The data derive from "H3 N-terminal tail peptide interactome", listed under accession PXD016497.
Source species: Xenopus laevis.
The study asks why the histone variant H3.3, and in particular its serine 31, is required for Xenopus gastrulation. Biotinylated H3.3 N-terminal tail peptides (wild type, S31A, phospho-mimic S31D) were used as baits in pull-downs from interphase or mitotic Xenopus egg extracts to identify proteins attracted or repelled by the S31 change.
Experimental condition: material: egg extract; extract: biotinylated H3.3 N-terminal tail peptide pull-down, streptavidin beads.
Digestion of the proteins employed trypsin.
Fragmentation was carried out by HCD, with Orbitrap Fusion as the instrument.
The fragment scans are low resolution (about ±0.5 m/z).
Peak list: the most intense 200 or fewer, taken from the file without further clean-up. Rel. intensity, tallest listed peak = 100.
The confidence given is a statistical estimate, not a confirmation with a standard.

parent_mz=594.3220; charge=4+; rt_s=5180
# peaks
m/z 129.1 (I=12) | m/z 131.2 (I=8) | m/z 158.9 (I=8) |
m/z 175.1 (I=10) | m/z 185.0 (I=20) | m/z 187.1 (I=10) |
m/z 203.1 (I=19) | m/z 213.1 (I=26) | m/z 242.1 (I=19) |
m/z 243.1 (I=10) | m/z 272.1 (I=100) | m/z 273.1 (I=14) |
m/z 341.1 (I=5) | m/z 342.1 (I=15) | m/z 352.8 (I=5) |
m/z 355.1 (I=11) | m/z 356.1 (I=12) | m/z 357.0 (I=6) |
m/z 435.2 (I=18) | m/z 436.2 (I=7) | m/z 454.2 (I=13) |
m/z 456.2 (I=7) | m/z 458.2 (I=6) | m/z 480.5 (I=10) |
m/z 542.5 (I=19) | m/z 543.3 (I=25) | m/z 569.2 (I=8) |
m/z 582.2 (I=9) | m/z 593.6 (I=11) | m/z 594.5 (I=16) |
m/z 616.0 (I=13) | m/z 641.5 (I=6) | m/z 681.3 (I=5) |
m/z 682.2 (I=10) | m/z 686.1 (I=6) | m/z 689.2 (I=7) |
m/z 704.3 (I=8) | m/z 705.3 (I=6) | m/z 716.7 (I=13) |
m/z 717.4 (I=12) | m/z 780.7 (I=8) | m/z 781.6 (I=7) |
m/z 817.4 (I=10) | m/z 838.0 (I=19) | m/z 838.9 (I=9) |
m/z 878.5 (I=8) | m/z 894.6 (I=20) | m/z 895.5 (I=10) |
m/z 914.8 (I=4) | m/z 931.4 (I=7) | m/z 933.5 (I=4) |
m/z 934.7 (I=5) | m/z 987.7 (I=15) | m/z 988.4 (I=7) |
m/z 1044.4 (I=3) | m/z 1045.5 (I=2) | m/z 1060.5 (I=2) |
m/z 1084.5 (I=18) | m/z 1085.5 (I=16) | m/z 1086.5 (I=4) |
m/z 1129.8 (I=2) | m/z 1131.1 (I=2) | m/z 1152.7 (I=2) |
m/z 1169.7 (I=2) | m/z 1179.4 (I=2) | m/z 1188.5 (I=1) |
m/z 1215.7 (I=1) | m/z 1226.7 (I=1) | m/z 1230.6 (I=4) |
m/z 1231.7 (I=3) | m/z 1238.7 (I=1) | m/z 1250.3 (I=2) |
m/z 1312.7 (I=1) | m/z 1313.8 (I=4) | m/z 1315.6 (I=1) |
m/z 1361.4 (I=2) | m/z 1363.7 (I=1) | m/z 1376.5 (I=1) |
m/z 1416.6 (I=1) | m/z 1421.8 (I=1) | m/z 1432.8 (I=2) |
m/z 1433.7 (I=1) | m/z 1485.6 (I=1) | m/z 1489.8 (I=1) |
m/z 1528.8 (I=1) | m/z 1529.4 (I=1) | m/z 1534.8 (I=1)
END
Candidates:
- TEGLSVLNQAMSVIKERIEEK (almost certain)
Chemical formula: C101H176N28O35S | Mass error: +0.6 ppm | Observed mass: 2373.259 Da
Ions assigned:
- y1-H2O, 129.1
- a2 or y3++, 203.1
- b2-H2O, 213.1
- b6-H2O, 569.2
- y10++, 616.0
- y11++, 681.3
- b7-H2O, 682.2
- y12++, 716.7
- y14++, 838.0
- y15++, 894.6
- y7, 931.4
- y17++, 987.7
- y10, 1230.6
- y12, 1432.8
- y12 isotope, 1433.7